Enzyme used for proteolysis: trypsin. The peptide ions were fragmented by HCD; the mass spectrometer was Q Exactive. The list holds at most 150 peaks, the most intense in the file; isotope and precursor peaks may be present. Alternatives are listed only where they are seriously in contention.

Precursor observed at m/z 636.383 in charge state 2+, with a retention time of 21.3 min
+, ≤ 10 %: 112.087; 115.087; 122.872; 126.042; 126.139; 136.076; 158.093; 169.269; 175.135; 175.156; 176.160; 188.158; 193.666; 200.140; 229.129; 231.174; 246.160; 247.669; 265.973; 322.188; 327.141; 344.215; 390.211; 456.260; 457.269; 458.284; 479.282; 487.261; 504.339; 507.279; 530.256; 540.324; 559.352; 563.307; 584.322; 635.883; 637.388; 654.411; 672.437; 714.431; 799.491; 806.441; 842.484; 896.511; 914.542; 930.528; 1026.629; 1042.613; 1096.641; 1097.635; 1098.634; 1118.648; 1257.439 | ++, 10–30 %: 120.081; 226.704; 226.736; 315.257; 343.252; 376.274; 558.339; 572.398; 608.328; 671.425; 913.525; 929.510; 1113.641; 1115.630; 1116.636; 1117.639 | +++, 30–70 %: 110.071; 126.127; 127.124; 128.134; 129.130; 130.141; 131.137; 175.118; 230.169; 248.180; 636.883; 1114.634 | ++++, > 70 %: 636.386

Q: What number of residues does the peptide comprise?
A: It contains 9 residues.

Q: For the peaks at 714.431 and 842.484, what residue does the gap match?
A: Gap of 128.053 observed, consistent with residue mass 128.059 for glutamine (Q).

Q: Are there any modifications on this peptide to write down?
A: Yes. Modification(s): a TMT 6/10/11-plex tag on the N-terminus.

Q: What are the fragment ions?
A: 112.09 R-NH3 immonium, 126.13 tag reporter, 127.12 tag reporter, 128.13 tag reporter, 129.13 tag reporter, 130.14 tag reporter, 131.14 tag reporter, 158.09 y1-NH3, 175.12 y1, 229.13 y2-NH3, 230.17 whole tag, 231.17 whole tag 13C, 246.16 y2, 315.26 a1, 343.25 b1, 456.26 y4-NH3, 540.32 b3-H2O, 558.34 b3, 559.35 b3 13C, 584.32 y5-NH3, 636.39 p++, 636.88 p++ 13C, 637.39 p++ 13C2, 654.41 b4-NH3, 671.43 b4, 672.44 b4 13C, 714.43 y6, 799.49 b5, 842.48 y7, 896.51 b6-NH3, 913.53 b6, 914.54 b6 13C, 929.51 y8, 930.53 y8 13C, 1026.63 b7, 1097.64 b8, 1098.63 b8 13C

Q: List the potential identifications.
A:
* [TMT6plex]-ISQLQNIAR (prob. 99%)

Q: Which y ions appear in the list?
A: y1, y2, y6, y7 and y8.

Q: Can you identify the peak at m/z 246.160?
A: m/z 246.160: y2, the last 2 residues (AR), charge 1+.

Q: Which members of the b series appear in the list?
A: b1, b3, b4, b5, b6, b7 and b8.

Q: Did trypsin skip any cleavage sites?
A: No, none.